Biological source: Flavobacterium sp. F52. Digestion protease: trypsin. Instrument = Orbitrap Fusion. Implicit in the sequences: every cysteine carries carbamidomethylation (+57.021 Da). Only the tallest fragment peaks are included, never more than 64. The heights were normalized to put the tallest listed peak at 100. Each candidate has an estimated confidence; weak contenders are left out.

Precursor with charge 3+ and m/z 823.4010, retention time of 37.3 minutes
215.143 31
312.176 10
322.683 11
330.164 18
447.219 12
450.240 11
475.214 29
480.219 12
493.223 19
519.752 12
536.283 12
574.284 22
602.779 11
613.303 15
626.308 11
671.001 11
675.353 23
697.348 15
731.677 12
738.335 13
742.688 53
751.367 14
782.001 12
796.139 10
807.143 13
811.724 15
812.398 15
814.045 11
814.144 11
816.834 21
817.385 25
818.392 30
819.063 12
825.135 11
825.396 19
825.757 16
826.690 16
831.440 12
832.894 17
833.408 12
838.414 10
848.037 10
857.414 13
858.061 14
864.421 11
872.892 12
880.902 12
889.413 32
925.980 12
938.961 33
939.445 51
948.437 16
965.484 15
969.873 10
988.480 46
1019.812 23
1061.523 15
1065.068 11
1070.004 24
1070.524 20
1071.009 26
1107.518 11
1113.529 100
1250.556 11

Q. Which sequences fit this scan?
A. EISYVVNYHLPDAYETYVHR
Probability correct: 99%

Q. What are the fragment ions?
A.
- 312.176: y2
- 330.164: b3
- 475.214: b4-H2O
- 493.223: b4
- 519.752: y8 2+
- 574.284: b5-H2O
- 675.353: y5
- 742.688: y18 3+
- 751.367: b13 2+
- 817.385: parent-H2O 3+
- 832.894: b14 2+
- 880.902: y14-NH3 2+
- 889.413: y14 2+
- 938.961: y15 2+
- 988.480: y16 2+
- 1070.004: y17 2+
- 1113.529: y18 2+
- 1250.556: y10